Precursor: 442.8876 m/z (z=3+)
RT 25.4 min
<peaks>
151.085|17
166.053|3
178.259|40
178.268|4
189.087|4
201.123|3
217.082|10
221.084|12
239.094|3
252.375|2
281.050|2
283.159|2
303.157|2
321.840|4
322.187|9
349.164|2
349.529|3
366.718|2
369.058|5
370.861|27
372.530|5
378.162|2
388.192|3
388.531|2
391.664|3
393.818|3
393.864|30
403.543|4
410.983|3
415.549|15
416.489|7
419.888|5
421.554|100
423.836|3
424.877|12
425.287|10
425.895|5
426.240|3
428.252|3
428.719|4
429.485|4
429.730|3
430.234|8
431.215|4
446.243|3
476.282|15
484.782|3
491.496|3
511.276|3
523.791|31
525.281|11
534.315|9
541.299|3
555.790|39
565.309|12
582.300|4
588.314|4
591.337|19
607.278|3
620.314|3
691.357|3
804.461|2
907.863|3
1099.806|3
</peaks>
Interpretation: SEM(ox)RLEKDRF
Probability: 0.90
Modified residues: oxidation on M3
Monoisotopic mass: 1325.6398 Da
Mass error: +0.9 ppm
Matched intensity: 42%
From protein: Alpha-crystallin B chain (CRYAB, P02511)
Protein's organism: Homo sapiens
Measured neutral mass: 1325.641 Da
Assignments: 421.554 is precursor-CH4SO+++, 555.790 is y8++, 523.791 is y8-CH4SO++, 370.861 is y8+++, 565.309 is y4, 217.082 is b2, 322.187 is y2, 189.087 is a2, 588.314 is y9-CH4SO++, 620.314 is y9++, 283.159 is y4++

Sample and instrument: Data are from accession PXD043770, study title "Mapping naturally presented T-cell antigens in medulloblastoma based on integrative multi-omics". Material from Homo sapiens was analysed. The sample: material: brain tumor tissue; clinical group: medulloblastoma; extract: HLA class I immunoprecipitation (W6/32). Sample preparation did not include digestion with a protease. How were the spectra acquired? On Orbitrap Fusion Lumos, using CID.